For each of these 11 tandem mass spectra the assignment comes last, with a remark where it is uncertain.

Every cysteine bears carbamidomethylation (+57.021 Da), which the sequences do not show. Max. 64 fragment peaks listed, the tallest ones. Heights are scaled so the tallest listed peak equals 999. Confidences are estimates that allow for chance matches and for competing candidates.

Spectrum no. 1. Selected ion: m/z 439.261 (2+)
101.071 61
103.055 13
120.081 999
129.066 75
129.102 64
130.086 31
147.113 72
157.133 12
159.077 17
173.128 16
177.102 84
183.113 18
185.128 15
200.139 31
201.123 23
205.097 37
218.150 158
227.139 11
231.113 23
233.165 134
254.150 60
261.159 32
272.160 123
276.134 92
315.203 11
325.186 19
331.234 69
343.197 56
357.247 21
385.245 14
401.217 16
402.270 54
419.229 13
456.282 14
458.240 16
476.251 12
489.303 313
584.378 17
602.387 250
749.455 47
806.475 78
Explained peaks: no ion series assigned
Assignment: no peptide assigned

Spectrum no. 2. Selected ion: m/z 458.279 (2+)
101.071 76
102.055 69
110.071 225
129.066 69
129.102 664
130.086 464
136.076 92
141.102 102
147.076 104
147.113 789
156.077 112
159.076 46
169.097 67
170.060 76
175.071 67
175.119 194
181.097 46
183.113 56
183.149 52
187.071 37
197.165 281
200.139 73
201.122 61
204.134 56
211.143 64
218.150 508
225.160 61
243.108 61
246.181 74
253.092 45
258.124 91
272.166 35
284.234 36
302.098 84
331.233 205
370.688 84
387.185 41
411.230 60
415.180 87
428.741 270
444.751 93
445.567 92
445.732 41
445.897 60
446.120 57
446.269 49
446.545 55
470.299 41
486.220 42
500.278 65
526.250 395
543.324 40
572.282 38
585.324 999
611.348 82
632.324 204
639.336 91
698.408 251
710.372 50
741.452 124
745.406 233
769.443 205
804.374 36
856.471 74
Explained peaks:
129.10 → y1-H2O
130.09 → y1-NH3
147.11 → y1
200.14 → y2-H2O
201.12 → y2-NH3
218.15 → y2
331.23 → y3
387.19 → int. SDLA
470.30 → b4
585.32 → b5
698.41 → b6
741.45 → a7
769.44 → b7
Assignment: (ac)-KLVSDLAK (moderate) or K(ac)LVSDLAK (very weak)
Same sequence; the site is what is uncertain.

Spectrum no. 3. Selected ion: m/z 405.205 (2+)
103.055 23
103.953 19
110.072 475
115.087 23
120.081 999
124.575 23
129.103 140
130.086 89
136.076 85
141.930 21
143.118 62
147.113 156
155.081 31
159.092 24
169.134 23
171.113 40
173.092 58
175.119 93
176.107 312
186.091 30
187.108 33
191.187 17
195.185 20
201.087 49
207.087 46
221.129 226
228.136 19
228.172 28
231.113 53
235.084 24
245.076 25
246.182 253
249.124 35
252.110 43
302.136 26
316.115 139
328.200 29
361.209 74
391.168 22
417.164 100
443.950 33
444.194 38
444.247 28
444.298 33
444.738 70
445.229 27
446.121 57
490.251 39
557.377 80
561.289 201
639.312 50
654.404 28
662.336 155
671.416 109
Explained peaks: no ion series assigned
Assignment: unidentified

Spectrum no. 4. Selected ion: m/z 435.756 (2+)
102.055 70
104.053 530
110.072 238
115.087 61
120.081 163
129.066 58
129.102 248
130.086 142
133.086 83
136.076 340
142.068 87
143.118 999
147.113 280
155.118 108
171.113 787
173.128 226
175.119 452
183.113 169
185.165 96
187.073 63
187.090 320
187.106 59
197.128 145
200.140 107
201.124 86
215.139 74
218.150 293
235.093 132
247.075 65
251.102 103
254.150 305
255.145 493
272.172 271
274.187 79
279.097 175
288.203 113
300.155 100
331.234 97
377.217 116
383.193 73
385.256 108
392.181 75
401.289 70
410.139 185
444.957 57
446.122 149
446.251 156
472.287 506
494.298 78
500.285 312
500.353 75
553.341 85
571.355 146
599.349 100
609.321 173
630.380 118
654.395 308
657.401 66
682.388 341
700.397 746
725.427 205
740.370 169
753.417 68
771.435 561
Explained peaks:
143.12 → a1
171.11 → b1
175.12 → y1
255.15 → y2-NH3
272.17 → y2
385.26 → y3
500.29 → y4
682.39 → y6-H2O
700.40 → y6
Assignment: (ac)-KISDLPR (weak) or K(ac)ISDLPR (very weak)
Same sequence; the site is what is uncertain.

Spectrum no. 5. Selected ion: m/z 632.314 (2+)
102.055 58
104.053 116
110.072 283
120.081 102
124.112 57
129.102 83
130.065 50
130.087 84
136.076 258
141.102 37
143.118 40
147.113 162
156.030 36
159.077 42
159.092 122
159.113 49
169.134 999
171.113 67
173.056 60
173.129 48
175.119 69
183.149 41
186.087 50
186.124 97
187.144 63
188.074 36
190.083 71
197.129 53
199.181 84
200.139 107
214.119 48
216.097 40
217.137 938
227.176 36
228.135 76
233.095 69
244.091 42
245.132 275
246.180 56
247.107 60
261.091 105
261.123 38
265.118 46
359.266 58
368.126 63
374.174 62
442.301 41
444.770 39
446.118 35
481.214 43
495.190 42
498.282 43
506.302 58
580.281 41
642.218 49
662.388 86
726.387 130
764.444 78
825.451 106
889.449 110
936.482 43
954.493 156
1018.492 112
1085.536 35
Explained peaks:
102.06 → imm(E)
104.05 → imm(M)
129.10 → y1-H2O
130.09 → y1-NH3
136.08 → imm(Y)
147.11 → y1
217.14 → a2
245.13 → b2
246.18 → y2
359.27 → y3
368.13 → int. GYM(ox)
374.17 → b3
442.30 → y4-CH4SO
481.21 → int. GYM(ox)L
506.30 → y4
662.39 → y6-CH4SO
726.39 → y6
825.45 → y7-CH4SO
889.45 → y7
954.49 → y8-CH4SO
1018.49 → y8
1085.54 → y9-CH4SO
Assignment: LMEYGYM(ox)LVK picked at isotope +1 (very strong)

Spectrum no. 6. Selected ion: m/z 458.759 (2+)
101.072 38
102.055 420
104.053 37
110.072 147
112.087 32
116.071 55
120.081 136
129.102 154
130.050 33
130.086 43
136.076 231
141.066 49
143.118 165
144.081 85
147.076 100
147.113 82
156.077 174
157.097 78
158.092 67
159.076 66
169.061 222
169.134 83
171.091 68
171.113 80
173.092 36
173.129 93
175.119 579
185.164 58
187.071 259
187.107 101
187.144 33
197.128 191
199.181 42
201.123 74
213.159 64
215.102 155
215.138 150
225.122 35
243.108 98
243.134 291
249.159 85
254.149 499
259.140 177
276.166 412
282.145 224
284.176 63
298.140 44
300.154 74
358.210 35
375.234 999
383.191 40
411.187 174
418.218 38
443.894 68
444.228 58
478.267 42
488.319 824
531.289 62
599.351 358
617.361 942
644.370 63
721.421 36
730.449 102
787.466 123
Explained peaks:
101.07 → a1
102.06 → imm(E)
129.10 → y1-H2O
130.09 → y1-NH3
143.12 → imm(K(ac))
147.11 → y1
259.14 → y2-NH3
276.17 → y2
282.15 → b2-NH3
358.21 → y3-NH3
375.23 → y3
411.19 → b3-NH3
488.32 → y4
599.35 → y5-H2O
617.36 → y5
787.47 → y6
Assignment: QK(ac)ELVEK picked at isotope +1 (very strong)

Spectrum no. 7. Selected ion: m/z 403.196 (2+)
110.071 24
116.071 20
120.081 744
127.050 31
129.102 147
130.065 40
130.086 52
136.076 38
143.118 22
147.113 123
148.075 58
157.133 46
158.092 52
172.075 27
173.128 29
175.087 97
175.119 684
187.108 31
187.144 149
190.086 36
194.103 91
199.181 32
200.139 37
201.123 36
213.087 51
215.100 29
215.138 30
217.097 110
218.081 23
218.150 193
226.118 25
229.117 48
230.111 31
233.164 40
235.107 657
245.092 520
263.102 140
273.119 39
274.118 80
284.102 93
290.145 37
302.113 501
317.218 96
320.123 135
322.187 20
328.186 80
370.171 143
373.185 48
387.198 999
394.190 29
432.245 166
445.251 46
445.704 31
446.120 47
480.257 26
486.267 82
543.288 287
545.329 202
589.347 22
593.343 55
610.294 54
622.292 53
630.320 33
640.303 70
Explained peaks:
158.09 → y1-NH3
175.12 → y1
217.10 → a2
245.09 → b2
273.12 → y2-NH3
290.15 → y2
370.17 → y3-NH3
387.20 → y3
630.32 → y6
Assignment: (ac)-MAATPDR picked at isotope +2 (very strong)

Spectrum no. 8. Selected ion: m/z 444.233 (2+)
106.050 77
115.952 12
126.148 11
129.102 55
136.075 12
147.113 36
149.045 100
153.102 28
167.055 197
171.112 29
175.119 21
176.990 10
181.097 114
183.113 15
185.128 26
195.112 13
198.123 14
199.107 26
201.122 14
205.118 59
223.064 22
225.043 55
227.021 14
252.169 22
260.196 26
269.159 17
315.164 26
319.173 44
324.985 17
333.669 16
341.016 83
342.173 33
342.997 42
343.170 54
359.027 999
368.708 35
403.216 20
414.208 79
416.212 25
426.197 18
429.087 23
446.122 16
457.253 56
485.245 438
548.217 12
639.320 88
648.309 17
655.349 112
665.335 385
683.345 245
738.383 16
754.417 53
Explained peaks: no ion series assigned
Assignment: not identified

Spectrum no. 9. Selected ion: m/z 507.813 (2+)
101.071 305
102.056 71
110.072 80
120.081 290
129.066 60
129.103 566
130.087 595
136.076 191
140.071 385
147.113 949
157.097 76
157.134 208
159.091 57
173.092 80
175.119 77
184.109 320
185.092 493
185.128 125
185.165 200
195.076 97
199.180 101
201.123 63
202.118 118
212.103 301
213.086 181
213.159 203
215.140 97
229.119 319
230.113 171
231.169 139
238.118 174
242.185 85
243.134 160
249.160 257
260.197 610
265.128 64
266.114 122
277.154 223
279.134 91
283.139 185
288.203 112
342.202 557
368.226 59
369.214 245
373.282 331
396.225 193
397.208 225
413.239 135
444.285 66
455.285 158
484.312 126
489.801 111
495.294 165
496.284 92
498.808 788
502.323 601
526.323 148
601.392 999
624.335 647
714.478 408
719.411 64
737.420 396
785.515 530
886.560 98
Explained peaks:
102.06 → a1
129.10 → y1-H2O
130.09 → y1-NH3
147.11 → y1
185.17 → int. IV-CO
201.12 → int. VE-CO
213.16 → int. IV
215.14 → int. EL-CO
229.12 → int. VE
242.19 → y2-H2O
243.13 → int. EL
260.20 → y2
342.20 → int. IVE
373.28 → y3
413.24 → b3
455.29 → int. IVEL
484.31 → y4-H2O
498.81 → prec-NH3^2
502.32 → y4
601.39 → y5
714.48 → y6
Assignment: EK(ac)IVELLK picked at isotope +1 (strong) or (ac)-EKIVELLK picked at isotope +1 (very weak)
Same sequence; the site is what is uncertain.

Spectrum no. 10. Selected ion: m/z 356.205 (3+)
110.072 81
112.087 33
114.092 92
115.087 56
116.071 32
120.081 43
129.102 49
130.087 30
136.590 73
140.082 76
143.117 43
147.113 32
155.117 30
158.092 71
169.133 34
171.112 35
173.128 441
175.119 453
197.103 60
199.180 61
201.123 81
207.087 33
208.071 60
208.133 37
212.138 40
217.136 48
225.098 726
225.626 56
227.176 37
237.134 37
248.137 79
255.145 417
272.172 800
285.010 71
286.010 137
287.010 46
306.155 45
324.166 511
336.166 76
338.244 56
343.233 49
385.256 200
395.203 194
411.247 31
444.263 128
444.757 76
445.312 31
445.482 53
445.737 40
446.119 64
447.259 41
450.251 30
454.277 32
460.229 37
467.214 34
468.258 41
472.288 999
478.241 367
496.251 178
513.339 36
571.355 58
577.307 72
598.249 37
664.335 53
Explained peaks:
110.07 → imm(H)
112.09 → imm(R-NH3)
136.59 → y2^2
143.12 → imm(K(ac))
158.09 → y1-NH3
175.12 → y1
255.15 → y2-NH3
272.17 → y2
385.26 → y3
395.20 → int. K(ac)HS
454.28 → y4-H2O
472.29 → y4
Assignment: REK(ac)HSLPR picked at isotope +2 (strong)

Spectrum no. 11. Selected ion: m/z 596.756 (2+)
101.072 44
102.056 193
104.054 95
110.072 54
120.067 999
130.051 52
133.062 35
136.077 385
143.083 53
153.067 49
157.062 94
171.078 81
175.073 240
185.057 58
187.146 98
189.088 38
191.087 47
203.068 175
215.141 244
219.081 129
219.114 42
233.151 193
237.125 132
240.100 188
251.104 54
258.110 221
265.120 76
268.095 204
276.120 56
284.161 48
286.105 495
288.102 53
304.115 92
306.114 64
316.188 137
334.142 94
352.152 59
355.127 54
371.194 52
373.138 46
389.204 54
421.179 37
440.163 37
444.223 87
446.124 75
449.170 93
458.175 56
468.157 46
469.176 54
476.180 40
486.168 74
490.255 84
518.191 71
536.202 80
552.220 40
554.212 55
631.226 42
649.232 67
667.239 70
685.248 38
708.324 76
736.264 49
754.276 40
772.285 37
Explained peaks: no ion series assigned
Assignment: no confident match

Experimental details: Sample from Oryza sativa. The study asks how the rice NAC transcription factor ONAC023 is moved into the nucleus under drought and heat stress. Anti-FLAG immunoprecipitation followed by mass spectrometry was done on seedlings of a line overexpressing FLAG-tagged ONAC023 and on wild-type seedlings, after drought or heat stress, in two repeats, to find interacting proteins. Seedlings crosslinked with EGS and formaldehyde, proteins extracted and immunoprecipitated with anti-FLAG magnetic beads, eluted, briefly run on SDS-PAGE, in-gel trypsin digestion; LC-MS/MS on Orbitrap Velos Pro. The experiment used LTQ Orbitrap Velos as its mass spectrometer.